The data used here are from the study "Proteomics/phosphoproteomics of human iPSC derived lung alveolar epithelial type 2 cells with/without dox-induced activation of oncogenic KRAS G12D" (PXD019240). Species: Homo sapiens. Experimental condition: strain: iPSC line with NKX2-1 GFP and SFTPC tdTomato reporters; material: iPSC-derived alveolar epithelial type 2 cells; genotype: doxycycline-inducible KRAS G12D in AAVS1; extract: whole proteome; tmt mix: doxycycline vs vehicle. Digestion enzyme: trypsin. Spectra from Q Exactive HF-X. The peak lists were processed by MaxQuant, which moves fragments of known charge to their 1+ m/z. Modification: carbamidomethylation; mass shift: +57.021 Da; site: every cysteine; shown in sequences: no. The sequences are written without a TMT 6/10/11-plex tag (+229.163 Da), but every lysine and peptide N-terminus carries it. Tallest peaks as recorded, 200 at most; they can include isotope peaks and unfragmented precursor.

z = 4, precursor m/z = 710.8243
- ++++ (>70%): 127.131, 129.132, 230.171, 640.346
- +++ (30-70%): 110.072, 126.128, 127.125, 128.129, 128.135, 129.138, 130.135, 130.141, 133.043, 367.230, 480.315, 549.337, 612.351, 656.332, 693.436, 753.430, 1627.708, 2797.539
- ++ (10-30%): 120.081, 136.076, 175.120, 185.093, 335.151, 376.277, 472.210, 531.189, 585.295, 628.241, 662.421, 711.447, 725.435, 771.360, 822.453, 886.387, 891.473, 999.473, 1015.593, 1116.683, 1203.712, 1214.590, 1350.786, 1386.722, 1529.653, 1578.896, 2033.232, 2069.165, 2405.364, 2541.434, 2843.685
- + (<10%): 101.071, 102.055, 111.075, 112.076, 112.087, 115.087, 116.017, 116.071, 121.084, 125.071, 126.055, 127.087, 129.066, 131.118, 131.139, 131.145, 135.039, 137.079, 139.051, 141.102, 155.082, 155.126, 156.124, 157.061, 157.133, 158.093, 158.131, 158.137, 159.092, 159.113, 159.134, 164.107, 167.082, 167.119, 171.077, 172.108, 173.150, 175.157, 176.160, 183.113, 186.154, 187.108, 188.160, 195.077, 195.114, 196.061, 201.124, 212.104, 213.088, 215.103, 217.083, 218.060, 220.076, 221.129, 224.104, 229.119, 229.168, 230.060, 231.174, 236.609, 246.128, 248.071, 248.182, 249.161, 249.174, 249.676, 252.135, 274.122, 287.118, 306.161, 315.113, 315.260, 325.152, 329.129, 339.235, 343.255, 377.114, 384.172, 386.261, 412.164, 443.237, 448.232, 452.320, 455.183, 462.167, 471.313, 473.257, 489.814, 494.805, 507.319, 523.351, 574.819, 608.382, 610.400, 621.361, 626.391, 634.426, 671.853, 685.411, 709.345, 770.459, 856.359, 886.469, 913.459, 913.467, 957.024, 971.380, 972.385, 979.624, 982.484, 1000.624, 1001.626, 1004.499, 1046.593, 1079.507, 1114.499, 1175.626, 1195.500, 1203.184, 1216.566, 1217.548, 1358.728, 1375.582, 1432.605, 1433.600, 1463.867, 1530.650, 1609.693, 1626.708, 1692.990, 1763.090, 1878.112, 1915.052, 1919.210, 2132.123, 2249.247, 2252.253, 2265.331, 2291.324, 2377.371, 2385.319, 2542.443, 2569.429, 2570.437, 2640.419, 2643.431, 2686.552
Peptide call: HLCICSVDPPGCTDIDDALHCR
Confidence: very strong, 99%
Alternatives: none close
Modifications: only the fixed ones | Chemical formula: C113[13C]4H187N34[15N]O39S4 | Theoretical neutral mass: 2839.2713 Da | Mass error: -1.1 ppm | Share of listed intensity explained: 60% | Bond coverage: 18 of 21 | Protein: Exosome complex exonuclease RRP44 (DIS3, Q9Y2L1) | Position in protein: 472-493 | Species: Homo sapiens | Order taken from the database: S6-D8, C12-T13
Peak labels:
175.120: y1
335.151: y2
472.210: y3
236.609: y3^2+
585.295: y4
656.332: y5
771.360: y6
886.387: y7
999.473: y8
1114.499: y9
1375.582: y11
1432.605: y12
1529.653: y13
1626.708: y14
367.230: b1
480.315: b2
640.346: b3
753.430: b4
913.459: b5
1214.590: b8
158.093: y1-NH3
455.183: y3-NH3
1609.693: y14-NH3
448.232: b5-H2O^2+
982.484: b6-H2O
339.235: a1
452.320: a2
612.351: a3
725.435: a4
252.135: internal PPG
315.113: internal PGC
377.114: internal CTD
412.164: internal PPGC
462.167: internal CSVD
531.189: internal PGCTD
628.241: internal PPGCTD
110.072: H immonium
112.087: R-NH3 immonium
133.043: C(cam) immonium
230.171: whole tag
126.128: reporter ion
127.125: reporter ion
127.131: reporter ion
128.129: reporter ion
128.135: reporter ion
129.132: reporter ion
129.138: reporter ion
130.135: reporter ion
130.141: reporter ion
131.139: reporter ion
131.145: reporter ion
111.075: H immonium isotope
231.174: whole tag isotope
1530.650: y13 isotope